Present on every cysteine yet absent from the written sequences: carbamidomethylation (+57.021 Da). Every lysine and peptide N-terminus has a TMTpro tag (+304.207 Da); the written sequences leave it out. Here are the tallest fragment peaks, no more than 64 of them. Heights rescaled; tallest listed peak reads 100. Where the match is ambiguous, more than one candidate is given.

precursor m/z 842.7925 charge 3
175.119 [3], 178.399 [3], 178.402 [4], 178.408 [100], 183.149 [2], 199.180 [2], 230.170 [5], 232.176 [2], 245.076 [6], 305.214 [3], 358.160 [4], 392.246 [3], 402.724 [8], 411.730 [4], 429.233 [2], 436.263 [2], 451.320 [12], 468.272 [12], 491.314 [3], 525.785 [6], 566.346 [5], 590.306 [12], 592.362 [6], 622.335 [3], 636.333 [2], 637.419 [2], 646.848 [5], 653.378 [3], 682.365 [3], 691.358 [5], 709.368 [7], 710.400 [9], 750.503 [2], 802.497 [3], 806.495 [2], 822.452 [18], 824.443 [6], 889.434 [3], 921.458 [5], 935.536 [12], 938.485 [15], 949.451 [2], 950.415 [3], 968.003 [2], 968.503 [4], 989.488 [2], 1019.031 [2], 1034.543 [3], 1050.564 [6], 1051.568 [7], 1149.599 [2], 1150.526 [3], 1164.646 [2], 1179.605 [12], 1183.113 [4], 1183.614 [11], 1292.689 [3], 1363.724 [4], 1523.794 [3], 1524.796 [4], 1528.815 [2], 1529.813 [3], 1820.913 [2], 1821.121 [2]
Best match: SVTPLLMACNAYELSVK with a sodium ion in place of a proton (+21.982 Da) (unlocalised)
Confidence: 40%
Next best: another sequence or form, probability 60%
Observed mass: 2525.356 Da
Marked peaks:
* 305.214 = whole tag
* 392.246 = b1+
* 451.320 = y1+
* 491.314 = b2+
* 592.362 = b3+
* 637.419 = y3+
* 750.503 = y4+
* 802.497 = b5+
* 968.003 = y14++
* 968.503 = y14++ 13C
* 1820.913 = y13-NH3+

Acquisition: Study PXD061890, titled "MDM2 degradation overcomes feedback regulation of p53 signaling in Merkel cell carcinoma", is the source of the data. The material is from Homo sapiens. Protease for the digest: trypsin. The measurements used Orbitrap Fusion Lumos as the mass spectrometer and HCD for fragmentation.